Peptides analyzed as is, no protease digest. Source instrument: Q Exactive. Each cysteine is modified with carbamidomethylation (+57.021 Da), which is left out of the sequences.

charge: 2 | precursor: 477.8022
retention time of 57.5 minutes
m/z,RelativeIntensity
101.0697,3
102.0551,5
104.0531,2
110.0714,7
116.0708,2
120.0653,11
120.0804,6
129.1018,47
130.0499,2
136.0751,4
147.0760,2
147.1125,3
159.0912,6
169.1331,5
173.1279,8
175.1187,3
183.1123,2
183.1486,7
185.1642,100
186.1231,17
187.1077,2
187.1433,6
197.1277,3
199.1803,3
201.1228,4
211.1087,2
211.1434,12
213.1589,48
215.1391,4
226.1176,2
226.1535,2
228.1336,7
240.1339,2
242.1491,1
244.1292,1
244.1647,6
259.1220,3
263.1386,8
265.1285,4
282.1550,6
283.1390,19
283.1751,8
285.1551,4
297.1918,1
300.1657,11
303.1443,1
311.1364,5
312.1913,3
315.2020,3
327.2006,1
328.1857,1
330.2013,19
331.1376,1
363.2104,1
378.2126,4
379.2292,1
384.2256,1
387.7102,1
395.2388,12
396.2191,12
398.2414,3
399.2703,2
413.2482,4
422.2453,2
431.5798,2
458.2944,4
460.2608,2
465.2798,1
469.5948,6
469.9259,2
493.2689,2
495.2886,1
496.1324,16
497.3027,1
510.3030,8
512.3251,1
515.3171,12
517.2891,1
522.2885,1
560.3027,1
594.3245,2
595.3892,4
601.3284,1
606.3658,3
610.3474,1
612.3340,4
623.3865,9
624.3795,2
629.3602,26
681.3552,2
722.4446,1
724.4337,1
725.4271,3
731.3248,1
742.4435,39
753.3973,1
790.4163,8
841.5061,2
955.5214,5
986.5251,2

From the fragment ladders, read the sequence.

The 2+ precursor at m/z 477.8022 corresponds to a neutral mass of 953.590 Da.

y series (read from the C-terminus; start 19.018, water plus a proton):
y1 120.0653: +101.0475 = T
y3 330.2013: +210.1360 = perhaps L/I + P (order unknown)
y4 458.2944: +128.0931 = K
y5 515.3171: +57.0227 = G
y6 629.3602: +114.0431 = N
y7 742.4435: +113.0833 = L/I
y8 841.5061: +99.0626 = V
Gap between the last y ion and the whole peptide (MH+): 113.09 = L/I

The b ions, taken from the N-terminus, build up from a proton (1.007):
b2 213.1589: +212.1516 = perhaps L/I + V (order unknown)
b? 497.3027: +284.1438 = perhaps F + H, or Q + R (order unknown)

Partial sequence: LVLNGK{210.1360}T. L = Leu or Ile.

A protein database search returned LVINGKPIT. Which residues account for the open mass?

PI weighs 210.137, for the gap of 210.1360.
The whole peptide comes to 953.591 Da, against 953.590 measured.

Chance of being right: 0.99
Peak annotations: y1-H2O (102.0551), y1 (120.0653), internal PI-CO (183.1486), a2 (185.1642), internal GK (186.1231), internal PI (211.1434), b2 (213.1589), y2-H2O (215.1391), internal KP (226.1535), internal IN (228.1336), internal GKP (283.1751), internal ING (285.1551), internal NGK (300.1657), y3-H2O (312.1913), internal VIN (327.2006), y3 (330.2013), y7-NH3^2 (363.2104), internal VING (384.2256), internal INGK (413.2482), y4 (458.2944), b5 (497.3027), y5 (515.3171), y6-NH3 (612.3340), y6 (629.3602), y7-H2O (724.4337), y7 (742.4435), y8 (841.5061)